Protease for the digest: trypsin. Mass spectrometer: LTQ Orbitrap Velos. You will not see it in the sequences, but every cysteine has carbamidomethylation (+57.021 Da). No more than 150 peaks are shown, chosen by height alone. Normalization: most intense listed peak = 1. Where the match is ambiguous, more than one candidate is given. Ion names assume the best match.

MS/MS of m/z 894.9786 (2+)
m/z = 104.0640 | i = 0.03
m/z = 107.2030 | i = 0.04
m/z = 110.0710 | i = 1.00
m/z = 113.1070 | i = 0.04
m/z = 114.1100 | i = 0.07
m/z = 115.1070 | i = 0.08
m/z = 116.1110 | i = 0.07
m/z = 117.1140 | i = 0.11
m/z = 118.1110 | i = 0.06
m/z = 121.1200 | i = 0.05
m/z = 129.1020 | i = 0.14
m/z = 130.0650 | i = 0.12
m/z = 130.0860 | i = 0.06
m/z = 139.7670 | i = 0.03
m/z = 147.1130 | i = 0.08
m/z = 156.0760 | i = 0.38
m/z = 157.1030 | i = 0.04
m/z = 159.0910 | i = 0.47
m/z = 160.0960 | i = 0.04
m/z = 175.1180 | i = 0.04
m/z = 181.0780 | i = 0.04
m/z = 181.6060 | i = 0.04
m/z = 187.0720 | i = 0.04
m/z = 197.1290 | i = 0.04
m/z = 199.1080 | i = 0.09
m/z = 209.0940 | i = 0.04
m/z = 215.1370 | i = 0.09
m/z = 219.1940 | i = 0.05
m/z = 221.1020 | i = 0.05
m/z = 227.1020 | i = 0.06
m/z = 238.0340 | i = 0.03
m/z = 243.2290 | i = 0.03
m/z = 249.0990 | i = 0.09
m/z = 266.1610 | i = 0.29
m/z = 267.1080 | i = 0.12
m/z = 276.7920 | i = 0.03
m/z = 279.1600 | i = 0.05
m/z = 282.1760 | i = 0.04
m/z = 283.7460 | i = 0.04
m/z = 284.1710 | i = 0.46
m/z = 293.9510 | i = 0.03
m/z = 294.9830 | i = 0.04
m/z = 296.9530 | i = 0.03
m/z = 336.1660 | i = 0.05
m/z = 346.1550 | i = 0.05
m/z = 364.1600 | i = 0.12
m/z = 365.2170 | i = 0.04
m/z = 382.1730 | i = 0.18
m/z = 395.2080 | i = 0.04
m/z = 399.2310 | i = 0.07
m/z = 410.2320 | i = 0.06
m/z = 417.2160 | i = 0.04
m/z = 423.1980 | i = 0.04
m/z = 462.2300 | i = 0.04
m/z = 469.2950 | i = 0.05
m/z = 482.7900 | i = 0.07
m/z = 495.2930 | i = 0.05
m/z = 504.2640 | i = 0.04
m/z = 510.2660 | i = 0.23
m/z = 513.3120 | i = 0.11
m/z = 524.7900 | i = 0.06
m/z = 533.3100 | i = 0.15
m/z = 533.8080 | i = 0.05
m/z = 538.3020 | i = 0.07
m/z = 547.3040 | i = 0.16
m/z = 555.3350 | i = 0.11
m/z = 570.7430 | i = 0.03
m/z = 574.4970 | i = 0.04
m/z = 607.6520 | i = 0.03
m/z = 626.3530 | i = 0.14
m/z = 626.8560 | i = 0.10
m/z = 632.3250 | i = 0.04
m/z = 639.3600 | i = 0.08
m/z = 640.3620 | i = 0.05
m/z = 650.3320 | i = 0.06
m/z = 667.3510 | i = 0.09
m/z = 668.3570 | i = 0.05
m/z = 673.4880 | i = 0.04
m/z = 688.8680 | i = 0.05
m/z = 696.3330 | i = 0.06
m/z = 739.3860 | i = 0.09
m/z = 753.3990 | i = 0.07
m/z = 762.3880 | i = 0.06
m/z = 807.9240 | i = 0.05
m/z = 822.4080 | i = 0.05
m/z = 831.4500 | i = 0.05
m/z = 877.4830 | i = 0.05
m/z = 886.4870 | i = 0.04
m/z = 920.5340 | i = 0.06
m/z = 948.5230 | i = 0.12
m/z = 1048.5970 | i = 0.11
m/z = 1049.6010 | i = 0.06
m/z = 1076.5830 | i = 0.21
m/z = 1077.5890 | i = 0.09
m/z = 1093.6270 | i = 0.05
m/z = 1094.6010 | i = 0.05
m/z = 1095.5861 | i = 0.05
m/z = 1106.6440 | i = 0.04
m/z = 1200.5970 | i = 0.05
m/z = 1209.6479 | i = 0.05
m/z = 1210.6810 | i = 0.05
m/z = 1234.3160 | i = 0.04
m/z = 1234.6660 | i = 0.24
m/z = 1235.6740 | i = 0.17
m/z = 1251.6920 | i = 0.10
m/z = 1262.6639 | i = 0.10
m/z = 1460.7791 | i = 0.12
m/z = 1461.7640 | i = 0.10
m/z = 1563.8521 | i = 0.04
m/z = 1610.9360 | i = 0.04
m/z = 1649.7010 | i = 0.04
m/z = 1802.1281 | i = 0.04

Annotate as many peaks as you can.
147.1130: y1 +K
284.1710: y2 +H
510.2660: y4 +PE
696.3330: y5 +W
399.2310: b3 +EIR
555.3350: b4 +R
1093.6270: b9
547.3040: b9++
688.8680: b11++ +WP
753.3990: b12++ +E
129.1020: y1-H2O
130.0860: y1-NH3
266.1610: y2-H2O
395.2080: y3-H2O
538.3020: b4-NH3
667.3510: b5-NH3
877.4830: b7-NH3
948.5230: b8-NH3
1076.5830: b9-NH3
1262.6639: b10-NH3
215.1370: a2
364.1600: internal-PEH
110.0710: imm. H
159.0910: imm. W
160.0960: imm. W M+1
668.3570: b5-NH3 M+1
1077.5890: b9-NH3 M+1

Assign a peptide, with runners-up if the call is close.
EIRREPLAQWPEHK - near certain

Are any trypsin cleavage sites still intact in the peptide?
n = 2; after R3 and R4.

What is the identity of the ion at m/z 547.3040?
m/z: 547.3040 | Ion: b9++ | Description: the first 9 residues (EIRREPLAQ), charge 2+

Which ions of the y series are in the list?
y1, y2, y4 and y5.